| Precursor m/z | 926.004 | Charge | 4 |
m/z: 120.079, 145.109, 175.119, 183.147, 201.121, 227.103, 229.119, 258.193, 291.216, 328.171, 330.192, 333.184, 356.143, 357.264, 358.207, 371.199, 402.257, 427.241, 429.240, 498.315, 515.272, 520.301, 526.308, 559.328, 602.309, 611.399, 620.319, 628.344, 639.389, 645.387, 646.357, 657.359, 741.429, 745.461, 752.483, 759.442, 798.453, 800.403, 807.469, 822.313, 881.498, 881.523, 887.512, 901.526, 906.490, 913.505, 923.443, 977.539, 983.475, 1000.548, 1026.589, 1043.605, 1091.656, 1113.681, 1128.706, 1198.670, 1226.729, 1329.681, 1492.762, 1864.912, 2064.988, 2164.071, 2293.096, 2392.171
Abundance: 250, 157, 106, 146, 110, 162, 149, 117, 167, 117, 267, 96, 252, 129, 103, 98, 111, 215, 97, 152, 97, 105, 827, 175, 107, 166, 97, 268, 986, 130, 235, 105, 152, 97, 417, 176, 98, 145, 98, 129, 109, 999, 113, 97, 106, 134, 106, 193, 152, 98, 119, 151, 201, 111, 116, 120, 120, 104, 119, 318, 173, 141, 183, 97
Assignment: [iTRAQ4plex]-ANPVLLEPIFAVEVVTPEEYMGDIIGDINSRR [99%]
Mods: an iTRAQ 4-plex tag on the N-terminus
Molecular formula: C163[13C]3H266N41[15N]O51S
Calculated monoisotopic mass: 3699.9304 Da
Cleavages seen: 16 of 31
Protein: Elongation factor G (fusA, B5ELX6)
Organism: Acidithiobacillus ferrooxidans
Observed mass: 3699.987 Da
Residues whose order the peaks leave open: A1-N2, P8-I9, F10-A11, P17-D23, I24-D27, I28-R31
Annotated peaks: 175.119 y1; 645.387 y5; 1043.605 y9; 1864.912 y16; 983.475 y17 2+; 2064.988 y18; 2164.071 y19; 2293.096 y20; 2392.171 y21; 330.192 b2; 427.241 b3; 526.308 b4; 639.389 b5; 752.483 b6; 881.523 b7; 1091.656 b9; 515.272 y4-NH3; 628.344 y5-NH3; 800.403 y7-NH3; 1026.589 y9-NH3; 1329.681 y12-NH3; 498.315 a4; 611.399 a5; 201.121 internal VT; 227.103 internal EP; 229.119 internal VE; 356.143 internal PEE; 657.359 internal PIFAVE; 120.079 immonium F; 145.109 whole tag

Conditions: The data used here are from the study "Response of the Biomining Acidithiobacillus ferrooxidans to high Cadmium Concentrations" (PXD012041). The sample originates from Acidithiobacillus ferrooxidans ATCC 53993. Experimental condition: strain: ATCC 53993; material: cells; itraq mix: control (114), adapted to 100 mM CdSO4 (115), 60 min shock in 75 mM CdSO4 (116). Protein digestion was performed with trypsin. The mass spectrometer used for acquisition was TripleTOF 5600.